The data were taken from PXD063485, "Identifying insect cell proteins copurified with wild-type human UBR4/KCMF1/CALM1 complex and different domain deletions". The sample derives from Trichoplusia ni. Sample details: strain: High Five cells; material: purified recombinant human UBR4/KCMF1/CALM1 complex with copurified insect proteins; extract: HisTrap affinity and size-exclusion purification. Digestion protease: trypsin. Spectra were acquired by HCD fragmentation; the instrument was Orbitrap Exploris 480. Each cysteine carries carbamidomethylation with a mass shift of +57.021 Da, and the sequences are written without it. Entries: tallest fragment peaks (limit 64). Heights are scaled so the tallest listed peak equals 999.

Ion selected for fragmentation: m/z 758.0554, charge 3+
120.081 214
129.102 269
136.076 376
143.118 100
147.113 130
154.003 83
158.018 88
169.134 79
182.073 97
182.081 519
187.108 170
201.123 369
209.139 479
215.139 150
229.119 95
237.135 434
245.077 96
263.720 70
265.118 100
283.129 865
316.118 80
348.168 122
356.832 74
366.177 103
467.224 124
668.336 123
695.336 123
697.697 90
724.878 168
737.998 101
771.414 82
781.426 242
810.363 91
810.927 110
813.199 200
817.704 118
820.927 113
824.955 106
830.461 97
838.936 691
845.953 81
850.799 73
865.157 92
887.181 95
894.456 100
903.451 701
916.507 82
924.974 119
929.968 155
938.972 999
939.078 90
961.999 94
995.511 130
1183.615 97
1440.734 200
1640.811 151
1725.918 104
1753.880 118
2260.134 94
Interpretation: HVETLDDGQLRALLDEAITY
Probability correct: 0.99
Molecular formula: C99H158N26O35
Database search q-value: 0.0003
Precursor neutral mass: 2271.144 Da
Cleavage: one end was not made by the enzyme
Stretches of unproven order: H1-V2, L5-D6, G8-A12
Assigned peaks:
120.081 214 n/a
129.102 269 n/a
136.076 376 immonium Y
143.118 100 n/a
147.113 130 n/a
154.003 83 n/a
158.018 88 n/a
169.134 79 n/a
182.073 97 n/a
182.081 519 y1
187.108 170 n/a
201.123 369 VE-CO internal
209.139 479 a2
215.139 150 TL internal
229.119 95 VE internal
237.135 434 b2
245.077 96 DE internal
263.720 70 n/a
265.118 100 y2-H2O
283.129 865 y2
316.118 80 n/a
348.168 122 b6++
356.832 74 n/a
366.177 103 b3
467.224 124 b4
668.336 123 b12++
695.336 123 b6
697.697 90 n/a
724.878 168 b13++
737.998 101 n/a
771.414 82 n/a
781.426 242 b14++
810.363 91 b7
810.927 110 n/a
813.199 200 n/a
817.704 118 n/a
820.927 113 n/a
824.955 106 n/a
830.461 97 n/a
838.936 691 b15++
845.953 81 n/a
850.799 73 n/a
865.157 92 n/a
887.181 95 n/a
894.456 100 b16-H2O++
903.451 701 b16++
916.507 82 n/a
924.974 119 n/a
929.968 155 b17-H2O++
938.972 999 b17++
939.078 90 n/a
961.999 94 n/a
995.511 130 b18++
1183.615 97 n/a
1440.734 200 n/a
1640.811 151 n/a
1725.918 104 n/a
1753.880 118 n/a
2260.134 94 n/a